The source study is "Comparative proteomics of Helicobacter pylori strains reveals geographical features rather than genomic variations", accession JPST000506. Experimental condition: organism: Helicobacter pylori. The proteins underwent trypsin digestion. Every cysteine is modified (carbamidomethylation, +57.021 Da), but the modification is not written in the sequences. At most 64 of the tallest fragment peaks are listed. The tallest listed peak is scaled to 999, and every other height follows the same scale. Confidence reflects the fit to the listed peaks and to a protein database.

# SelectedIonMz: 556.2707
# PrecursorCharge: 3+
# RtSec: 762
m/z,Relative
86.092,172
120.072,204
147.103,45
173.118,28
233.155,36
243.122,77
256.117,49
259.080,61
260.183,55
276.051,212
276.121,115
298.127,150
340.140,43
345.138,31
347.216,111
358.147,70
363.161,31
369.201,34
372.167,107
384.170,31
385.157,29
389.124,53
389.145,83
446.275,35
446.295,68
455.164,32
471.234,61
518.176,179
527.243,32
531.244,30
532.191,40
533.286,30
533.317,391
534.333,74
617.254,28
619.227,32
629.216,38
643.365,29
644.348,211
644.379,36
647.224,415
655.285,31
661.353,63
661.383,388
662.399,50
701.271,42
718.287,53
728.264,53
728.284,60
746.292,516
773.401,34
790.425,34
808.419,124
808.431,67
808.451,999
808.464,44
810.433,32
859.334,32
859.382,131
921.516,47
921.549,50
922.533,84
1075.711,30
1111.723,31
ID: DCLEEVIFQSVSIK 99%
Formula: C73H119N17O25S
Explained intensity: 60%
Backbone bonds with an ion: 9 of 13
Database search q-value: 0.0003
Source protein: 3-dehydroquinate synthase (aroB, A0AAE7ANP7)
Species: Helicobacter pylori
Annotated peaks: 808.451 y7, 746.292 b6, 647.224 b5, 533.317 y5, 661.383 y6, 644.348 y6-17, 518.176 b4, 859.382 b7, 347.216 y3, 372.167 internal LEE, 389.145 b3, 446.295 y4, 471.234 internal LEEV, 728.284 b6-18, 921.549 y8, 629.216 b5-18, 790.425 y7-18, 619.227 a5, 363.161 internal FQS, 643.365 y6-18